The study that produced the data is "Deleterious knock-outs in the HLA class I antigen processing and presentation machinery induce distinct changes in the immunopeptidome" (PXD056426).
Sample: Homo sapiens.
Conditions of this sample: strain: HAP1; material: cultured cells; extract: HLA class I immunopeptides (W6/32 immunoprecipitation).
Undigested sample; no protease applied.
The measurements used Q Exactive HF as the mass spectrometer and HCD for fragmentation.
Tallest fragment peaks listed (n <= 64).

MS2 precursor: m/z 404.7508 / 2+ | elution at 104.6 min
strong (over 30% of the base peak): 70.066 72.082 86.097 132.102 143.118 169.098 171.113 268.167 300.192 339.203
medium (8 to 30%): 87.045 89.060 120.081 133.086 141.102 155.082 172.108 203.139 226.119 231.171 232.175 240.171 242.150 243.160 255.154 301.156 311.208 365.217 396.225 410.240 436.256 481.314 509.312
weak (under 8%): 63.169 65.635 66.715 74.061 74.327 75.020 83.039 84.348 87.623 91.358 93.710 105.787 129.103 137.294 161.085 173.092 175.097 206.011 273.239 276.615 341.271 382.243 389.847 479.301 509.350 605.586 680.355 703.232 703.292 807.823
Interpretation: AVAPGIPAL
Est. probability: 60%
Other candidates: GLPIQPAL, probability 35%
The evidence is split between these peptides.
Peaks accounted for, taking the likeliest candidate: 70.066 is imm(P); 72.082 is imm(V); 86.097 is imm(L/I); 132.102 is y1+; 141.102 is internal AP-CO; 143.118 is a2+; 155.082 is internal PG; 169.098 is internal AP; 171.113 is b2+; 203.139 is y2+; 226.119 is internal APG; 242.150 is b3+; 268.167 is internal VAP; 300.192 is y3+; 311.208 is a4+; 339.203 is b4+; 365.217 is internal PGIP; 396.225 is b5+; 436.256 is internal PGIPA; 481.314 is a6+; 509.312 is b6+